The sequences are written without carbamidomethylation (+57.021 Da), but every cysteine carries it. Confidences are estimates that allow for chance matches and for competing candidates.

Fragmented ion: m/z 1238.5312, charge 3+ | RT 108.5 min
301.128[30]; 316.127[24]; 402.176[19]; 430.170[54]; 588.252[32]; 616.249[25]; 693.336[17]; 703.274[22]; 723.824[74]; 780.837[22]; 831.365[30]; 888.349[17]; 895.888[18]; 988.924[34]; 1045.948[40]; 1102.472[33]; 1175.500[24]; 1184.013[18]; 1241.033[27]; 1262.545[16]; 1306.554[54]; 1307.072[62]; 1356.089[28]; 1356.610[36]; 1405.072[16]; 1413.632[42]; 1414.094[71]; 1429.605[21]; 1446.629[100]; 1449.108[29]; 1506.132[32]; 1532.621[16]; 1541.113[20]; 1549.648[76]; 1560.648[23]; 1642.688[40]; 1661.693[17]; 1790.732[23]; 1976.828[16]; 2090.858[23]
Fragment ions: 301.128: b3, 316.127: int(WE), 402.176: a4, 430.170: b4, 588.252: y11²⁺, 616.249: b5, 693.336: y6, 703.274: b6, 723.824: y14²⁺, 780.837: y15²⁺, 831.365: y16²⁺, 888.349: b8, 895.888: y17²⁺, 988.924: y18²⁺, 1045.948: y19²⁺, 1102.472: b10, 1175.500: y11, 1184.013: y21²⁺, 1241.033: y22²⁺, 1262.545: y12, 1306.554: y23²⁺, 1356.089: y24²⁺, 1405.072: y25-NH3²⁺, 1413.632: y25²⁺, 1429.605: y14-NH3, 1446.629: y14, 1449.108: y26²⁺, 1506.132: y27²⁺, 1541.113: y28-NH3²⁺, 1549.648: y28²⁺, 1560.648: y15, 1642.688: y29²⁺, 1661.693: b30-NH3²⁺, 1790.732: y17, 1976.828: y18, 2090.858: y19
Sequence: GGWEWSNADVMNYINWETNPSSSSGNHCGTLSR
Probability: 99%
Also possible: none close
PTMs: only the fixed ones | Calculated monoisotopic mass: 3712.5696 Da | Precursor error: +0.6 ppm | Protein match: Regenerating islet-derived protein 3-gamma (Reg3g, O09049) | Position in protein: 118-150 | Precursor neutral mass: 3712.572 Da

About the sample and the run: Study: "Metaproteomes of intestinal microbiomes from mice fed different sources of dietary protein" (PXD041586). Experimental condition: strain: C57BL/6J; material: feces; treatment: 20% casein protein diet. The protease used was trypsin. The spectra come from Q Exactive HF, and fragmentation was by HCD.